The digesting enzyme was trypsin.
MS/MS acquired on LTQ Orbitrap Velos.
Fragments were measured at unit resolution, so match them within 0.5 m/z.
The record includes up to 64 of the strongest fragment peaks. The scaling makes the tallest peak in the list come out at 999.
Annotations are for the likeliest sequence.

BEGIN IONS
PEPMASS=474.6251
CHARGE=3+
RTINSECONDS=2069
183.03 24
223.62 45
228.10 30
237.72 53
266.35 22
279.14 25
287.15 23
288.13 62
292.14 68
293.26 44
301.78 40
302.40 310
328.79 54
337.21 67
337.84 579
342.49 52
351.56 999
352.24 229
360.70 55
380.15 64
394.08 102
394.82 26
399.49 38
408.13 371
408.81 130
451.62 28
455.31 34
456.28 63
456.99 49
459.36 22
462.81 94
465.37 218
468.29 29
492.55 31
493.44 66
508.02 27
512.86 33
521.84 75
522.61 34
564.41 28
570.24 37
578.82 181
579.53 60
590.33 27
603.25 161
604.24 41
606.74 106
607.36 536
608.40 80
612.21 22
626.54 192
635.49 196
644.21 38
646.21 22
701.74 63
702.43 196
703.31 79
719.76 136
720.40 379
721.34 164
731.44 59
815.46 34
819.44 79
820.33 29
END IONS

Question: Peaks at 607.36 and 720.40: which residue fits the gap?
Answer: The separation is 113.04, consistent with leucine or isoleucine (L/I) at residue mass 113.08.

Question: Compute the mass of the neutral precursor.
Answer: 1420.853 Da, where the mass equals 3 times (m/z − 1.00728).

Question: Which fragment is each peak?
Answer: 702.43 y6 | 351.56 y6^2 | 408.13 y7^2 +L | 578.82 y10^2 +LLD | 607.36 b6 | 720.40 b7 +L | 608.40 b6 iso1 | 703.31 y6 iso1 | 721.34 b7 iso1

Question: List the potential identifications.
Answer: AGHLLDLLKTRGK
Match confidence: 95%
Could also be: none

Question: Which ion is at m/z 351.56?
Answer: m/z 351.56: y6^2, the last 6 residues (LKTRGK), charge 2+.